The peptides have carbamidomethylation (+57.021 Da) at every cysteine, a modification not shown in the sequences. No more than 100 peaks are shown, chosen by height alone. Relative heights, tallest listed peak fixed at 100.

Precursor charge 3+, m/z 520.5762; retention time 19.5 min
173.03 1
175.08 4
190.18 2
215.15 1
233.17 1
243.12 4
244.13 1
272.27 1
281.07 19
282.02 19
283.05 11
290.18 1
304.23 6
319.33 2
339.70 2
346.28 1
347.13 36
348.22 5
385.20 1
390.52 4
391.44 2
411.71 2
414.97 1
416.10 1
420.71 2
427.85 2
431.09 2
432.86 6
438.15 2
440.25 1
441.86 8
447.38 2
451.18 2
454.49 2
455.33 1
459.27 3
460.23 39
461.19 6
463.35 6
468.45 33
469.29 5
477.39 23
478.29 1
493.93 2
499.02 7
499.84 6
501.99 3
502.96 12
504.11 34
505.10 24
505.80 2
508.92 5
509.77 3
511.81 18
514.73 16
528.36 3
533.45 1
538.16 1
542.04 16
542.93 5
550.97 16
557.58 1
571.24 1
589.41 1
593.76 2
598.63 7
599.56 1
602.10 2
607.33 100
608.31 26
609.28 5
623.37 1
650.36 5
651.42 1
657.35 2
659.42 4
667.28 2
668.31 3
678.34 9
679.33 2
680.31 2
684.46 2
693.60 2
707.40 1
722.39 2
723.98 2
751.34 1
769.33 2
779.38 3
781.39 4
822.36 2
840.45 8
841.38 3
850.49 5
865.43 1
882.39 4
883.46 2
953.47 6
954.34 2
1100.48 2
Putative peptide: IEAHSENTAM[Oxidation]IGDR, probability 99%
Elemental formula: C62H102N20O25S; Calculated mass: 1558.7046 Da; Error: +1.4 ppm; Bond coverage: 10 of 13; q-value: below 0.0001; Taxon: Cutibacterium granulosum; Measured neutral mass: 1558.707 Da; Order taken from the database: I1-E2, A3-H4, G12-D13
Annotated peaks:
mz,ion
175.08,y1
347.13,y3
460.23,y4
607.33,y5
304.23,y5++
678.34,y6
779.38,y7
447.38,y8++
511.81,y9++
659.42,y12++
243.12,b2
451.18,b4
667.28,b6
781.39,b7
882.39,b8
441.86,b8++
953.47,b9
477.39,b9++
550.97,b10++
502.96,y9-H2O++
468.45,b9-H2O++
542.04,b10-H2O++
514.73,parent-H2O+++
461.19,y4 iso1
608.31,y5 iso1
679.33,y6 iso1
883.46,b8 iso1
954.34,b9 iso1

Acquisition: This one is from Cutibacterium granulosum DSM 20700. The peptides result from digestion with trypsin. Tandem mass spectra were obtained on Orbitrap Fusion Lumos by means of CID fragmentation. Fragment m/z values are accurate only to about 0.5.